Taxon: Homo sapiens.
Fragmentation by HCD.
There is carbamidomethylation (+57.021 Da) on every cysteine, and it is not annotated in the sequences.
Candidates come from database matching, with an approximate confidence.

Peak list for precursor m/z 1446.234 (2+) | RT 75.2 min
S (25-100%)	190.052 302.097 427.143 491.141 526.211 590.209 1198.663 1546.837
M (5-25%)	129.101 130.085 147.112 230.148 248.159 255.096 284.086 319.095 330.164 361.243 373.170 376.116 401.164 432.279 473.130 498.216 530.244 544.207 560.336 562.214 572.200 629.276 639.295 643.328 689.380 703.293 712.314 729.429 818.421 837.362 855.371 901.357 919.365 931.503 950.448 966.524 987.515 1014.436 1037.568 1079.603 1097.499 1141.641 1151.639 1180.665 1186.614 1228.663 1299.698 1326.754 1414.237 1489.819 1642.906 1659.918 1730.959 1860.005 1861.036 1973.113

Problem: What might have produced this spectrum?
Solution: [Acetyl]-M[Oxidation]EGDVLDTLEALGYKGPLLEEQALTK [very strong]

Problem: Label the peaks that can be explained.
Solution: y1-18 129.101; y1-17 130.085; y1 147.112; b1 190.052; y2-18 230.148; y2 248.159; b2-64 255.096; EGD-18 internal 284.086; EGD internal 302.097; b2 319.095; LDT internal 330.164; y3 361.243; b3 376.116; EGDV internal 401.164; b4-64 427.143; y4 432.279; b4-18 473.130; b4 491.141; b5-64 526.211; y5 560.336; a5 562.214; b5-18 572.200; b5 590.209; b6-64 639.295; y6 689.380; b6 703.293; y7 818.421; b8-64 855.371; b8-18 901.357; b8 919.365; y8 931.503; b9-18 1014.436; y19^2 1037.568; b10-64 1097.499; y10 1141.641; y11 1198.663; y12 1326.754; y13 1489.819; y14 1546.837; y15-17 1642.906; y15 1659.918; y16 1730.959; y17 1860.005

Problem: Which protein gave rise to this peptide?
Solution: Protein FAM98B (FAM98B, Q52LJ0), residues 12 to 37.

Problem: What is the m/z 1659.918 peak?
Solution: The ion y15 accounts for m/z 1659.918: the last 15 residues (LGYKGPLLEEQALTK), charge 1+.